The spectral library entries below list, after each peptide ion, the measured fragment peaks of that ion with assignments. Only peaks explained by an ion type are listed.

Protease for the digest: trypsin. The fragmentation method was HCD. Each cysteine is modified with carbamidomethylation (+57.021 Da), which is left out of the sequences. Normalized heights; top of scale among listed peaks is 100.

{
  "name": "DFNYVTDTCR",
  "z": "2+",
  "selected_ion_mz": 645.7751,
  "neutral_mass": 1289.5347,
  "peaks": [[175.119, 10, "y1"], [235.107, 88, "a2"], [245.091, 5, "b2-H2O"], [250.118, 23, "NY-CO internal"], [262.119, 7, "FN internal"], [263.102, 34, "b2"], [278.113, 8, "NY internal"], [318.123, 5, "y2-NH3"], [335.148, 5, "y2"], [359.135, 4, "b3-H2O"], [377.144, 31, "b3"], [377.182, 3, "NYV internal"], [419.169, 2, "y3-NH3"], [436.197, 46, "y3"], [512.214, 5, "a4"], [540.204, 8, "b4"], [551.222, 15, "y4"], [634.263, 2, "y5-H2O"], [635.249, 2, "y5-NH3"], [652.270, 100, "y5"], [751.338, 91, "y6"], [914.400, 45, "y7"], [1028.443, 23, "y8"]]
}
How sure: 0.99

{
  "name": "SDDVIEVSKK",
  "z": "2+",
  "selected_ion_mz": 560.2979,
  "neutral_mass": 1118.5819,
  "peaks": [[147.112, 15, "y1"], [175.071, 20, "a2"], [185.164, 3, "VI-CO internal"], [187.108, 17, "VS internal"], [198.122, 2, "SK-H2O internal"], [203.066, 35, "b2"], [213.160, 2, "VI internal"], [215.102, 4, "DV internal"], [216.134, 19, "SK internal"], [231.062, 3, "DD internal"], [243.133, 11, "IE internal"], [257.196, 3, "y2-H2O"], [275.207, 10, "y2"], [300.083, 6, "b3-H2O"], [318.093, 100, "b3"], [342.202, 7, "VIE internal"], [362.239, 27, "y3"], [389.166, 17, "a4"], [399.153, 2, "b4-H2O"], [401.756, 2, "y7²⁺"], [417.161, 15, "b4"], [429.235, 2, "IEVS internal"], [457.230, 3, "DVIE internal"], [459.266, 3, "y8²⁺"], [461.307, 20, "y4"], [516.784, 2, "y9²⁺"], [572.341, 7, "y5-H2O"], [590.351, 45, "y5"], [703.434, 78, "y6"], [802.502, 15, "y7"], [917.529, 31, "y8"]]
}
How sure: 0.99